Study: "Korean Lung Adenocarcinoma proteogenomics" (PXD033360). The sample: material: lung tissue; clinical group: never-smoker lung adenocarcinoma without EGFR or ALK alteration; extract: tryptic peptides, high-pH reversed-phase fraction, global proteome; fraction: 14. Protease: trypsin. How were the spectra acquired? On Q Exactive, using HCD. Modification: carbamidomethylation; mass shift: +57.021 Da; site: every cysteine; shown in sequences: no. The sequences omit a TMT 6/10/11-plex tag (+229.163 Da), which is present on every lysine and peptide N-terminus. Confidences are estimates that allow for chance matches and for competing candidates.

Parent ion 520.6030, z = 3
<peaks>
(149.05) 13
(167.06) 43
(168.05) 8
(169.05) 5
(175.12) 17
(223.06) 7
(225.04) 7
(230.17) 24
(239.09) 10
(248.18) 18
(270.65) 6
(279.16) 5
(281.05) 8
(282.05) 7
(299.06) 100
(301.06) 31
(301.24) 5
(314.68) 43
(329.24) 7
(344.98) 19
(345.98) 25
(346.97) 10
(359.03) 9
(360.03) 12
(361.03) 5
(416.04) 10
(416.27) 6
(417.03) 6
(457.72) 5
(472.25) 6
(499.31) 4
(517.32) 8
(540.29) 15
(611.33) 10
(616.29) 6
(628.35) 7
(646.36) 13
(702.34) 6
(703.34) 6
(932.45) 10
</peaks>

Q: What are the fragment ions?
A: y1 +R at 175.12 | y4++ +PRE at 279.16 | y5 +A at 628.35 | y5++ at 314.68 | y8++ +NGD at 457.72 | y11++ +STE at 616.29 | b1 +V at 329.24 | b2 +S at 416.27 | b3 +T at 517.32 | b4 +E at 646.36 | b7 +NGD at 932.45 | y4-NH3 at 540.29 | y4-NH3++ at 270.65 | y5-NH3 at 611.33 | b3-H2O at 499.31 | a1 at 301.24 | cleaved tag at 230.17

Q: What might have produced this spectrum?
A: VSTENGDAPRER [0.99]

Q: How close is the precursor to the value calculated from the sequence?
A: The m/z calculates to 520.6040, so the error is -2.0 ppm.

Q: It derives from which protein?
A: Brefeldin A-inhibited guanine nucleotide-exchange protein 2 (ARFGEF2, Q9Y6D5), residues 263 to 274.

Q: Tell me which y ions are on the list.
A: y1, y4, y5, y8 and y11.